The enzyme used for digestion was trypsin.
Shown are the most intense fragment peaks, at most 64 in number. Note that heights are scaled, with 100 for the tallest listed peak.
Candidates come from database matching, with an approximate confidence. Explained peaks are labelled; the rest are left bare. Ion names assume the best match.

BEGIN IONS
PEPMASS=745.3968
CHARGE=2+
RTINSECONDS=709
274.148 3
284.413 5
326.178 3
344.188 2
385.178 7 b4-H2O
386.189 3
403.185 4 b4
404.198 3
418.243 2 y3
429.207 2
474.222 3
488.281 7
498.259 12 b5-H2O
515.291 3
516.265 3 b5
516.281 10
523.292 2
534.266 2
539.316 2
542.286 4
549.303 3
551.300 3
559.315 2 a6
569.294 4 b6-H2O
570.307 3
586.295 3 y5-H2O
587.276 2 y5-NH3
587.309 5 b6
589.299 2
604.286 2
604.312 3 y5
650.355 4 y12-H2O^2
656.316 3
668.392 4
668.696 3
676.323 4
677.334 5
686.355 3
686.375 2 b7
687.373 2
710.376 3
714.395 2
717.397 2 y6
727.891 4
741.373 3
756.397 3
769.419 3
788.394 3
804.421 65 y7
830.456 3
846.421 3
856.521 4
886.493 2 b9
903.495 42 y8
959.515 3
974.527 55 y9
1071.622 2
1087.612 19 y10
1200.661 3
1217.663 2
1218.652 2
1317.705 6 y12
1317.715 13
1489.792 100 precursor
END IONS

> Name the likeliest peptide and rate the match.
#1 ATTELAVSLADDRK | 99%

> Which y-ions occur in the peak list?
y3, y5, y6, y7, y8, y9, y10 and y12.

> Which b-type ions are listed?
b4, b5, b6, b7 and b9.

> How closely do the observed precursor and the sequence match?
Theoretical m/z 745.3965; mass error +0.4 ppm.